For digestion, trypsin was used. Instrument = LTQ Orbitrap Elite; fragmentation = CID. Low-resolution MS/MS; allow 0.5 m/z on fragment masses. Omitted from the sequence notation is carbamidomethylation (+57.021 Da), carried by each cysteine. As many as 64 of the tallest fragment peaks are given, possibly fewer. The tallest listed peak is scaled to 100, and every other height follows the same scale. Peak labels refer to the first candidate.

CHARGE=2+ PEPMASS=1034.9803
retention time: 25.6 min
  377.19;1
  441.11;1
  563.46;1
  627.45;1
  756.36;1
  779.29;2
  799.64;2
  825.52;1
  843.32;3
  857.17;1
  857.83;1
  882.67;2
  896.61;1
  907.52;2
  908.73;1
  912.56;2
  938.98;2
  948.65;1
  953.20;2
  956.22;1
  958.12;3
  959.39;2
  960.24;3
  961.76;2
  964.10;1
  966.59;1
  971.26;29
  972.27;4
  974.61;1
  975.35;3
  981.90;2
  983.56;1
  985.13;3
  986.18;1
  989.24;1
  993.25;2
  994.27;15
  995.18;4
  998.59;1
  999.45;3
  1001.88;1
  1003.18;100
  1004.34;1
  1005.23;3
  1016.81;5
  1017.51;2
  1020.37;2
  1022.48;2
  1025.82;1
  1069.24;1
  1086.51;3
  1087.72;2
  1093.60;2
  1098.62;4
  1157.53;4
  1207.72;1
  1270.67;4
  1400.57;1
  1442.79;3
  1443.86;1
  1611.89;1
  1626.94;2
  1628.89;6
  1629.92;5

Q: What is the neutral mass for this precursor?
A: (m/z − 1.00728) × 2 = 2067.946 Da.

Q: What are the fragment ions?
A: 756.36 [y6], 843.32 [y7 +S], 1086.51 [y9 +DK], 1157.53 [y10 +A], 1270.67 [y11 +L], 971.26 [y17^2+], 999.45 [y18^2+ +G], 799.64 [b8], 912.56 [b9 +L], 983.56 [b10 +A], 1098.62 [b11 +D], 1442.79 [b14 +KSE], 1628.89 [b16 +AD], 1443.86 [b14 isotope], 1629.92 [b16 isotope]

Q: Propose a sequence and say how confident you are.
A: AGINSVQELADKSEADM[+15.9949]M[+15.9949]K (secure)

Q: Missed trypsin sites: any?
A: 1, on the C-terminal side of K12.